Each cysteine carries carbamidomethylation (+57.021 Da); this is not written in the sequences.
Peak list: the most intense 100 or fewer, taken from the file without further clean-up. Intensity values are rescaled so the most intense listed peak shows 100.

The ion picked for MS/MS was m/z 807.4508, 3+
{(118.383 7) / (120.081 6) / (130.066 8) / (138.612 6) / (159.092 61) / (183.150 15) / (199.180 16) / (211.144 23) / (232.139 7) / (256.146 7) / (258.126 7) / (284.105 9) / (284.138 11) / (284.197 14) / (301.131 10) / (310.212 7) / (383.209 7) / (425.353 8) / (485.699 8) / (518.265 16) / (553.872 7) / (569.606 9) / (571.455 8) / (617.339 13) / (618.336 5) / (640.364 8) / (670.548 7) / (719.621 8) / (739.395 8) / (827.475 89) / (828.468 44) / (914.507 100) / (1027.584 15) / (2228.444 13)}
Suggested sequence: LLGAPIGTEGIAWNISPLVNATGR
How sure: 90%
Molecular formula: C109H178N30O32
Calculated monoisotopic mass: 2419.3223 Da
Mass error: +3.4 ppm
Measured neutral mass: 2419.331 Da
Peak identities:
m/z 232.139: y2
m/z 518.265: y5
m/z 617.339: y6
m/z 827.475: y8
m/z 914.507: y9
m/z 1027.584: y10
m/z 284.197: b3
m/z 199.180: a2
m/z 183.150: internal PI-CO
m/z 211.144: internal PI
m/z 258.126: internal AW
m/z 301.131: internal WN
m/z 310.212: internal PLV
m/z 159.092: imm(W)

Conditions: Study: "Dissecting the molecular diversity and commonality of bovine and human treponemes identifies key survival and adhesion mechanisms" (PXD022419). Recorded for this sample: organism: Treponema pedis; material: cell pellet. Digestion: trypsin. The measurements were made on Q Exactive.